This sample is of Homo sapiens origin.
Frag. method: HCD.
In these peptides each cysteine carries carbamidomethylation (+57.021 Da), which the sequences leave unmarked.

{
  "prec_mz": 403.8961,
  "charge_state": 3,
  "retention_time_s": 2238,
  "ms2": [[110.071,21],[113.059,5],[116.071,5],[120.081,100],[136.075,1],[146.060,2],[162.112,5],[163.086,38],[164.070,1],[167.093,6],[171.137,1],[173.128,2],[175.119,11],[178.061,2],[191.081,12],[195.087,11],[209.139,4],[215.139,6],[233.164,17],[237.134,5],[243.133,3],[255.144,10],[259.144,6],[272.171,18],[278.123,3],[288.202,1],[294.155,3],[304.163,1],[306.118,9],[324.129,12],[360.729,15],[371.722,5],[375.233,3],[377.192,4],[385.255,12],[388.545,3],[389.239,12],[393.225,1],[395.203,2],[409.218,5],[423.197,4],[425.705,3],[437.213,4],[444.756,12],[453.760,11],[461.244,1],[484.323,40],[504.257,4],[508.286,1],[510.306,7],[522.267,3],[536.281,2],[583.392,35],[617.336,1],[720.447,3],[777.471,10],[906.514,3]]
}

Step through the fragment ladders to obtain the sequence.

Precursor m/z 403.8961, charge 3+, neutral mass 1208.666 Da.

y fragments, read from the C-terminus, starting with one water and one proton (19.018):
y1 175.119: +156.101 = R
y2 272.171: +97.052 = P
y3 385.255: +113.084 = L/I
y4 484.323: +99.068 = V
y5 583.392: +99.069 = V
y6 720.447: +137.055 = H
y7 777.471: +57.024 = G
y8 906.514: +129.043 = E
Spacing between the final y ion and MH+: 303.16 = tentatively F + R, order unknown

b ions read from the N-terminal end; the starting point is a proton (1.007):
b1 191.081: +190.074 = F with the terminal +43.01
b2 304.163: +113.082 = L/I

The peptide matched here is (+43.01)-FIEGHVVIPR; its mass is calculated as 1208.667 Da. Telling L from I takes more than these masses.

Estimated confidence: near certain, 99%
Matched peaks:
y1: 175.119
y2: 272.171
y3: 385.255
y4: 484.323
y5: 583.392
y6: 720.447
y6++: 360.729
y7: 777.471
y7++: 389.239
y8: 906.514
y8++: 453.760
y9++: 510.306
b1: 191.081
b2: 304.163
y2-NH3: 255.144
y8-H2O++: 444.756
a1: 163.086
internal GH-CO: 167.093
internal GH: 195.087
internal HV-CO: 209.139
internal IE-CO: 215.139
internal HV: 237.134
internal IE: 243.133
internal GHV: 294.155
internal EGH-H2O: 306.118
internal EGH: 324.129
internal GHVV: 393.225
internal EGHV: 423.197
internal IEGH: 437.213
imm. H: 110.071
imm. F: 120.081